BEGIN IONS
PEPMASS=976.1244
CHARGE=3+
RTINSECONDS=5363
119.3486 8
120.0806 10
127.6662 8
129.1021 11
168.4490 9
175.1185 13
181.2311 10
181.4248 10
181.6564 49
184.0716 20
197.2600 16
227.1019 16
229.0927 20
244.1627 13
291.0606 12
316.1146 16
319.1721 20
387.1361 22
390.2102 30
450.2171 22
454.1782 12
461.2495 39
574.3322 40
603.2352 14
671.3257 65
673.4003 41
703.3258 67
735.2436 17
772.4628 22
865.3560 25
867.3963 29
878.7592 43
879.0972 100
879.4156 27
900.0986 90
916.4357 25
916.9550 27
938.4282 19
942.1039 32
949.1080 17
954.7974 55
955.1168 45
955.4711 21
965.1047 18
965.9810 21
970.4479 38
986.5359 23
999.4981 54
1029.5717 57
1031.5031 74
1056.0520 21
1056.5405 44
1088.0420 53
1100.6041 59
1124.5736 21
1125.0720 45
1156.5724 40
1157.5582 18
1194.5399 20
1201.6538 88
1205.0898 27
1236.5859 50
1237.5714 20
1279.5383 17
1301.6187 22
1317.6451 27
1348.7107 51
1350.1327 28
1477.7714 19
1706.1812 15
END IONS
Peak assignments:
- 175.1185: y1 +R
- 450.2171: y3 +M(ox)Q
- 703.3258: y11++
- 916.4357: y15++
- 965.9810: y16++ +V
- 1031.5031: y17++ +M
- 1088.0420: y18++ +L
- 1156.5724: y19++ +H
- 1236.5859: y20++ +C(cam)
- 900.0986: y22+++ +PE
- 229.0927: b2 +NN
- 865.3560: b7
- 1194.5399: b10 +MVV
- 671.3257: y11-CH4SO++
- 999.4981: y17-CH4SO++
- 1124.5736: y19-CH4SO++
- 735.2436: b6-NH3
- 970.4479: precursor-NH3+++
- 387.1361: internal PEC(cam)
- 1125.0720: y19-CH4SO++ 13C
Matches: {"NNPEC(cam)HLMVVLVDERPEEVTDM(ox)QR": "fairly high, 90%"}
Elemental formula: C120H196N36O43S3
Mass error: +3.2 ppm
Explained intensity: 36%
Backbone bonds with an ion: 11 of 23
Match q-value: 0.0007
Protein: Transcription termination factor Rho (rho, P9WHF3)
Species: Mycobacterium tuberculosis
Precursor neutral mass: 2925.351 Da

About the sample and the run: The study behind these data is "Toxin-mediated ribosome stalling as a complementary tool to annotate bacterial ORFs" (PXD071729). The sample material stems from Mycobacterium tuberculosis H37Rv. Digestion of the proteins employed trypsin. Mass spectrometer: Orbitrap Eclipse.